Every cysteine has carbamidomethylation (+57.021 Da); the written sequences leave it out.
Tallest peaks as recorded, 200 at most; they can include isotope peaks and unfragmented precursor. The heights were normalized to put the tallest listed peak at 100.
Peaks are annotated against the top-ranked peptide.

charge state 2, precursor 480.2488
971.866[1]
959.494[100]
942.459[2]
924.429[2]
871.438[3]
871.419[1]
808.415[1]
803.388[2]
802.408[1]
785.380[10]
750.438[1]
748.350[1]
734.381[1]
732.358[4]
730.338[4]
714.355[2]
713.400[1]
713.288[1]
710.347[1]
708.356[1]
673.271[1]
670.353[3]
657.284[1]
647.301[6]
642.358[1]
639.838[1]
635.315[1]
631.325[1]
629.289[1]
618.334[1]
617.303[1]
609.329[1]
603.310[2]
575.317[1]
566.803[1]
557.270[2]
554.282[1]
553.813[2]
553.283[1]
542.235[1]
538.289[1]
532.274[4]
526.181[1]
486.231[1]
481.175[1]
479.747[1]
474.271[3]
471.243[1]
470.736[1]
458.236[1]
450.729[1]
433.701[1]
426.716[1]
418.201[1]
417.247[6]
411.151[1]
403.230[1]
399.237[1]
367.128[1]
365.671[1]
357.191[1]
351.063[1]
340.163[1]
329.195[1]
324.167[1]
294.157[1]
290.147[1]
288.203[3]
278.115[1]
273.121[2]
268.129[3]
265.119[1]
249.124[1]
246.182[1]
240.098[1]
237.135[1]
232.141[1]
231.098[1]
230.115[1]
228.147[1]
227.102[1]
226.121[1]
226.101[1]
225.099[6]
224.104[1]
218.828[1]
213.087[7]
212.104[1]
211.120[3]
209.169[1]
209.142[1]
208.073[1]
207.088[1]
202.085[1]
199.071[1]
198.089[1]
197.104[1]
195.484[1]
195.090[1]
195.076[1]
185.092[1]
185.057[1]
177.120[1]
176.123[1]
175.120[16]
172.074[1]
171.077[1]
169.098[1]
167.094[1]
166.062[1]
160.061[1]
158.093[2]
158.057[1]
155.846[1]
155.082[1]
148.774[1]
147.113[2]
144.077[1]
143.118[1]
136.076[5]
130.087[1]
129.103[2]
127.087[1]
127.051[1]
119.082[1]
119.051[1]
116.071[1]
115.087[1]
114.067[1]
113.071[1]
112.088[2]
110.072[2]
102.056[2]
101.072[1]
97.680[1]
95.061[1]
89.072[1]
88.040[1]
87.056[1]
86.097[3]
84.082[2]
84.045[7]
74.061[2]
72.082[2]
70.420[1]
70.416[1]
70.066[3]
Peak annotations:
mz,ion
84.045,imm. E-18
86.097,imm. L/I
88.040,imm. D
102.056,imm. E
112.088,imm. R-17
158.093,y1-17
175.120,y1
176.123,y1 M+1
211.120,b2-17
228.147,b2
273.121,y2-17
290.147,y2
329.195,a3
340.163,b3-17
357.191,b3
403.230,y3
458.236,a4
471.243,p-18^2
474.271,y4
486.231,b4
557.270,b5
603.310,y5
642.358,a6
670.353,b6
732.358,y6
785.380,b7
871.438,y7-17
959.494,p
Assignment: AREEALDR
Match confidence: high
Formula: C38H66N14O15
Error: -0.2 ppm
Intensity explained: 61%
Cleavages seen: 6 of 7
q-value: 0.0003
Order not shown by the fragments: A1-R2

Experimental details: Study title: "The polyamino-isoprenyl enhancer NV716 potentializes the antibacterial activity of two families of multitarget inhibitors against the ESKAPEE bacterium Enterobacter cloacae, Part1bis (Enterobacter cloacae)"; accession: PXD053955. Species of origin: Enterobacter cloacae. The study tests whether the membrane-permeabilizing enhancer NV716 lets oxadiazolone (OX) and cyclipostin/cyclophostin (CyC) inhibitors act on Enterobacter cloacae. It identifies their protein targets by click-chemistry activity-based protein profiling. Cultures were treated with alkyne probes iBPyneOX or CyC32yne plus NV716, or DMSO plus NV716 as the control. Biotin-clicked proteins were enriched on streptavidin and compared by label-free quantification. The sample: strain: ATCC 23355; material: cell lysate; extract: streptavidin enrichment of click-labelled proteins. Protease: trypsin. Mass spectrometer used: Q Exactive Plus. Fragment m/z values are singly charged equivalents where a charge could be assigned, and as recorded otherwise.